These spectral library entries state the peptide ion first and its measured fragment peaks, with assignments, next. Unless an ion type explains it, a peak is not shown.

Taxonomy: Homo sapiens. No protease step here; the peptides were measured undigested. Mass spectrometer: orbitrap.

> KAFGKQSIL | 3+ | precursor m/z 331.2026
120.081 37.3 = imm. F
132.102 100.0 = y1
183.114 14.8 = b2-NH3
200.140 13.1 = b2
329.199 7.5 = b3-H2O
333.193 9.4 = internal-FGK
347.209 7.2 = b3
404.230 17.8 = b4
461.252 8.2 = internal-FGKQ
532.330 25.1 = b5
642.373 7.8 = b6-H2O
729.406 17.7 = b7-H2O
730.396 6.3 = b7-NH3
747.417 19.9 = b7
How sure: 0.99

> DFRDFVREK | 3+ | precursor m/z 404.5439
120.081 100.0 = imm. F
129.103 47.0 = y1-H2O
130.087 11.7 = y1-NH3
235.109 28.9 = a2
415.231 18.9 = y3-NH3
419.205 19.9 = b3
432.258 19.4 = y3
514.298 10.9 = y4-NH3
531.326 21.2 = y4
534.232 31.5 = b4
566.274 6.6 = internal-FRDF
653.306 21.1 = a5
678.394 17.5 = y5
681.300 13.4 = b5
793.422 9.4 = y6
932.499 23.1 = y7-NH3
936.469 10.9 = b7
949.525 15.0 = y7
1079.570 15.3 = y8-NH3
1096.593 47.0 = y8
How sure: 0.99

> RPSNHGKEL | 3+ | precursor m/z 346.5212
132.102 34.1 = y1
237.136 11.9 = b2-NH3
243.134 24.9 = y2-H2O
254.162 52.6 = b2
315.168 14.5 = internal-GKE
316.650 12.2 = b6-NH3++
323.184 19.8 = b3-H2O
341.195 27.8 = b3
380.698 15.9 = b7-NH3++
389.211 24.7 = b7++
427.241 37.1 = a4
455.237 100.0 = b4
564.302 89.8 = a5
575.272 61.2 = b5-NH3
592.295 60.5 = b5
621.320 13.4 = a6
632.292 12.2 = b6-NH3
649.318 72.3 = b6
889.435 29.0 = b8-NH3
906.457 27.7 = b8
How sure: 0.99

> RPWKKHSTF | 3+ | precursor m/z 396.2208
120.081 100.0 = imm. F
159.092 14.0 = imm. W
161.093 3.5 = internal-ST-CO
166.087 47.2 = y1
171.077 3.4 = internal-ST-H2O
189.087 3.2 = internal-ST
207.088 2.7 = internal-HS-H2O
225.099 6.8 = internal-HS
237.136 5.5 = b2-NH3
249.123 2.6 = y2-H2O
254.162 21.3 = b2
256.145 2.7 = internal-PW-CO
266.162 2.9 = internal-KH
267.135 5.3 = y2
284.141 3.1 = internal-PW
412.246 18.3 = a3
422.229 4.3 = b3-H2O
440.240 9.8 = b3
491.225 2.9 = y4
551.308 3.2 = b4-NH3
568.337 13.6 = b4
619.318 2.6 = y5
679.406 6.1 = b5-NH3
696.432 16.5 = b5
747.413 3.3 = y6
805.497 16.9 = a6
815.480 30.4 = b6-H2O
833.490 13.2 = b6
902.514 10.0 = b7-H2O
920.521 7.9 = b7
993.569 13.3 = a8
1003.559 10.8 = b8-H2O
1021.572 8.5 = b8
How sure: 0.99

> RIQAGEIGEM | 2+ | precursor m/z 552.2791
129.066 1.4 = internal-AG
150.059 32.4 = y1
159.077 9.3 = internal-GE-CO
171.114 2.5 = internal-IG
187.072 17.4 = internal-GE
253.167 1.9 = b2-NH3
261.091 14.0 = y2-H2O
263.660 2.0 = b5++
270.193 1.9 = b2
300.156 1.9 = internal-GEI
318.113 2.2 = y3-H2O
398.252 3.3 = b3
441.296 3.2 = a4
469.290 3.2 = b4
509.284 1.8 = b5-NH3
526.311 8.3 = b5
627.359 26.8 = a6
638.329 6.3 = b6-NH3
655.354 100.0 = b6
740.443 20.7 = a7
751.416 2.3 = b7-NH3
768.439 11.8 = b7
797.466 12.6 = a8
808.431 2.9 = b8-NH3
825.459 38.7 = b8
926.507 38.3 = a9
937.478 2.5 = b9-NH3
954.503 23.0 = b9
How sure: 0.99